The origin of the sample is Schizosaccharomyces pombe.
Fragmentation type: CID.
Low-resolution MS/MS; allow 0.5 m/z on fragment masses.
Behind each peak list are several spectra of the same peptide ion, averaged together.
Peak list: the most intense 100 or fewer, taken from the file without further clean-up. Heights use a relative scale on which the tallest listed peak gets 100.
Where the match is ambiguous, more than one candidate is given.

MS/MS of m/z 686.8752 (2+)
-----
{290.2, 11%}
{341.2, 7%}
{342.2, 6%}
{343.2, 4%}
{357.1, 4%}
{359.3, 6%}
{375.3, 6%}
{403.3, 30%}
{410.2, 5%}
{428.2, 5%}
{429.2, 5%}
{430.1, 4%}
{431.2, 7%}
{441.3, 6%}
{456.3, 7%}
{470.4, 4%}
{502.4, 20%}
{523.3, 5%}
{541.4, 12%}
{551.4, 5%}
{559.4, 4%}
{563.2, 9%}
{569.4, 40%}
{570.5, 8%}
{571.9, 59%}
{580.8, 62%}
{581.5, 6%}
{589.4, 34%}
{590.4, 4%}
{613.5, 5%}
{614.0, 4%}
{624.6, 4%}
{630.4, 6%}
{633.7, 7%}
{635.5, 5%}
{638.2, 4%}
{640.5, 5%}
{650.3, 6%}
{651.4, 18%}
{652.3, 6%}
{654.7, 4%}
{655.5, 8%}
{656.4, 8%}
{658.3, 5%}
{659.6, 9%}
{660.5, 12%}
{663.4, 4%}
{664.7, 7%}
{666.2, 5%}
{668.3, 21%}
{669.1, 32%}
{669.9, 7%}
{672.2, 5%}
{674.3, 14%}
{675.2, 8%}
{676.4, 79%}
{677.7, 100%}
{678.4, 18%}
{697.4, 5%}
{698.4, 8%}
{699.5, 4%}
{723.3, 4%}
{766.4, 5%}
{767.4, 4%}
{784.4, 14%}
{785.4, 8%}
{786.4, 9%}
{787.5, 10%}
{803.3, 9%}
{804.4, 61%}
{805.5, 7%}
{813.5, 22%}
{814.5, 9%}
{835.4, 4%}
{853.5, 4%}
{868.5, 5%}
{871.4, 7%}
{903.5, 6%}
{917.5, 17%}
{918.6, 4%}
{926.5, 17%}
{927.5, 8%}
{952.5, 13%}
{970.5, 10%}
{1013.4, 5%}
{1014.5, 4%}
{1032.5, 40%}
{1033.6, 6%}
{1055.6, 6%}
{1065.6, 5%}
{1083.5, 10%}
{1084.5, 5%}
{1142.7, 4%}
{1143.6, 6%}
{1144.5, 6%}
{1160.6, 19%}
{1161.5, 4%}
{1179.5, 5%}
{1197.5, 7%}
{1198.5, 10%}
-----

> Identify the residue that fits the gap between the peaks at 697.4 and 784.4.
They sit 87.0 apart, and that matches serine (S) (residue mass 87.0).

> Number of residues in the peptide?
12 residues in total.

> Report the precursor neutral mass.
(m/z − 1.00728) × 2 = 1371.736 Da.

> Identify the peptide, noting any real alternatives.
LVQDLQSSVLDR 0.99

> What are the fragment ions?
{"290.2": "y2", "341.2": "b3", "403.3": "y3", "428.2": "a4", "456.3": "b4", "502.4": "y4", "541.4": "a5", "551.4": "b5-H2O", "569.4": "b5", "570.5": "b5 13C", "571.9": "y10-H2O++", "580.8": "y10++", "589.4": "y5", "590.4": "y5 13C", "658.3": "y6-H2O", "676.4": "y6", "677.7": "precursor-H2O++", "697.4": "b6", "766.4": "b7-H2O", "784.4": "b7", "785.4": "b7 13C", "786.4": "y7-H2O", "787.5": "y7-NH3", "804.4": "y7", "805.5": "y7 13C", "853.5": "b8-H2O", "871.4": "b8", "917.5": "y8", "918.6": "y8 13C", "952.5": "b9-H2O", "970.5": "b9", "1032.5": "y9", "1033.6": "y9 13C", "1055.6": "a10", "1065.6": "b10-H2O", "1083.5": "b10", "1084.5": "b10 13C", "1142.7": "y10-H2O", "1143.6": "y10-NH3", "1160.6": "y10", "1161.5": "y10 13C"}

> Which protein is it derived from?
Importin subunit beta-1 (kap95, O13864), residues 687 to 698.